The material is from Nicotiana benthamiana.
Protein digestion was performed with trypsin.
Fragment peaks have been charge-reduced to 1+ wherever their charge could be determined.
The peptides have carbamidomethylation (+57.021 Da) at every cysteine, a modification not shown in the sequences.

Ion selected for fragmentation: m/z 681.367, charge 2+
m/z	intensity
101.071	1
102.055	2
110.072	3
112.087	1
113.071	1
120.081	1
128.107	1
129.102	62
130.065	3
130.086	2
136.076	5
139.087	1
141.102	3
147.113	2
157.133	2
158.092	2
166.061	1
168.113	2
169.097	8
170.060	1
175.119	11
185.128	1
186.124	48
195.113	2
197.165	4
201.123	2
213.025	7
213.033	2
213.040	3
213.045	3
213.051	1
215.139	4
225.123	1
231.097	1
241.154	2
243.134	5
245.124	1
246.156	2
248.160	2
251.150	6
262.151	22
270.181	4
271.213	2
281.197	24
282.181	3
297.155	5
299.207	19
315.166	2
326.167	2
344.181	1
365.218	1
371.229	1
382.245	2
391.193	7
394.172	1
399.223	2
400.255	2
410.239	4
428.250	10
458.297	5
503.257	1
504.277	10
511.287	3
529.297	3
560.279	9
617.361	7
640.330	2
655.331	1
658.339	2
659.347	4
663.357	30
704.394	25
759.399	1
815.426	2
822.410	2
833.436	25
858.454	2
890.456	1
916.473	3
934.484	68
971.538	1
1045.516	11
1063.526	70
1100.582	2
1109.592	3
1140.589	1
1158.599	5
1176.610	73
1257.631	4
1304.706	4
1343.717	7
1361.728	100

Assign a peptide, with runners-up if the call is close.
GKLETESLLESR
Reliability: 99%
Could also be: none found

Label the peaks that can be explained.
1361.728: precursor
1176.610: y_10
1063.526: y_9
934.484: y_8
186.124: b_2
833.436: y_7
704.394: y_6
281.197: b_3-H2O
262.151: y_2
299.207: b_3
175.119: y_1
1045.516: y_9-H2O
428.250: b_4
504.277: y_4
169.097: b_2-NH3
391.193: y_3
617.361: y_5
1158.599: y_10-H2O
243.134: LE internal
215.139: LE-CO internal
1304.706: y_11
410.239: b_4-H2O
511.287: b_5-H2O
529.297: b_5
916.473: y_8-H2O
282.181: b_3-NH3
815.426: y_7-H2O
400.255: a_4
1100.582: b_10
658.339: b_6
858.454: b_8
271.213: a_3
640.330: b_6-H2O
201.123: SL internal
102.055: E immonium
168.113: b_2-H2O
158.092: y_1-NH3
344.181: LET internal
371.229: KLE internal
245.124: y_2-NH3
231.097: ET internal
112.087: R-NH3 immonium
971.538: b_9
225.123: LE-H2O internal

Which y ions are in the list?
y1, y2, y3, y4, y5, y6, y7, y8, y9, y10 and y11.